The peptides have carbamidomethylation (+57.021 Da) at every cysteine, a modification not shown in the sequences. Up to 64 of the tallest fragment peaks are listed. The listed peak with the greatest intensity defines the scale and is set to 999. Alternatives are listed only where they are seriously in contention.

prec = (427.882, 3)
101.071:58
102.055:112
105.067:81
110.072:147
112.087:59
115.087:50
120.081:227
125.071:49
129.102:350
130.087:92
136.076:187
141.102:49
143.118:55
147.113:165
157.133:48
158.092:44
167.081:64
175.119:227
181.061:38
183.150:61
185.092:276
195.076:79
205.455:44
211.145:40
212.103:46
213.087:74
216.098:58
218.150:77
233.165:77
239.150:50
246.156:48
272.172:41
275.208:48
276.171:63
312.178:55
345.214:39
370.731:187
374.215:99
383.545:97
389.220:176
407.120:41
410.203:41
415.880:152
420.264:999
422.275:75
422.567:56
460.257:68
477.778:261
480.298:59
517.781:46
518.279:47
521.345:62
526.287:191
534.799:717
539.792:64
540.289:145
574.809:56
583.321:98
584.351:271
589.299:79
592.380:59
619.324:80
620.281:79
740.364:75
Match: SQEDTEAVFKK
Estimated confidence: 0.90
Elemental formula: C55H88N14O21 | Calculated monoisotopic mass: 1280.6248 Da | Cleavages seen: 6 of 10 | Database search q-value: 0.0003 | Observed mass: 1280.624 Da
Annotation: 147.11 y1 | 275.21 y2 | 422.28 y3 | 521.35 y4 | 592.38 y5 | 216.10 b2 | 129.10 y1-H2O | 130.09 y1-NH3 | 101.07 imm. Q | 102.06 imm. E | 120.08 imm. F

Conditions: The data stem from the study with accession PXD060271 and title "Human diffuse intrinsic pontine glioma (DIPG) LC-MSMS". Sampled organism(s): Homo sapiens. The digest was prepared with trypsin. Instrument: Q Exactive HF; fragmentation: HCD.